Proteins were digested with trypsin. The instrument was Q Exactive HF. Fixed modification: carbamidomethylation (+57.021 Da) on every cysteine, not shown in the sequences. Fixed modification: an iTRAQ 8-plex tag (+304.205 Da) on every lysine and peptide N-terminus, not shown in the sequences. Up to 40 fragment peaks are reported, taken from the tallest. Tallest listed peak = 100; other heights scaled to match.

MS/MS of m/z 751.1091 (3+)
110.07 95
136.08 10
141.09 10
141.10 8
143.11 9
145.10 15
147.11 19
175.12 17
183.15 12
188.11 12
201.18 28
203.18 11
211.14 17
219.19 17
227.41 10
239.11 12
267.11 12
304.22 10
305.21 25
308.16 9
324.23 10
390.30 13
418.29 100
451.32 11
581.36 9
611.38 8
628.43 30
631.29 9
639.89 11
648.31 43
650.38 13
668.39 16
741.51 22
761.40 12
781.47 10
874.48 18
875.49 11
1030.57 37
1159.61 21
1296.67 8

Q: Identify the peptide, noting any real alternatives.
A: LPLLLTHEGVLLPGSTMR
Reliability: 99%

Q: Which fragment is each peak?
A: y1 at 175.12, y6 at 648.31, y7 at 761.40, y8 at 874.48, y10 at 1030.57, y11 at 1159.61, y12 at 1296.67, b1 at 418.29, b3 at 628.43, b4 at 741.51, b8²⁺ at 611.38, b9²⁺ at 639.89, y6-NH3 at 631.29, a1 at 390.30, internal PL-CO at 183.15, internal PL at 211.14, internal TH at 239.11, internal HE at 267.11, internal PLL at 324.23, imm(H) at 110.07, tag ion at 305.21

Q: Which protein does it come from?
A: Lon protease homolog 2, peroxisomal (LONP2, A0A452GBE4), residues 13 to 30.

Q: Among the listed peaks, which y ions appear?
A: y1, y6, y7, y8, y10, y11 and y12.

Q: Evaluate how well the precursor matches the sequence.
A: Theoretical m/z = 751.1098, thus error = -1.0 ppm.

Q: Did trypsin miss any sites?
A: There are none.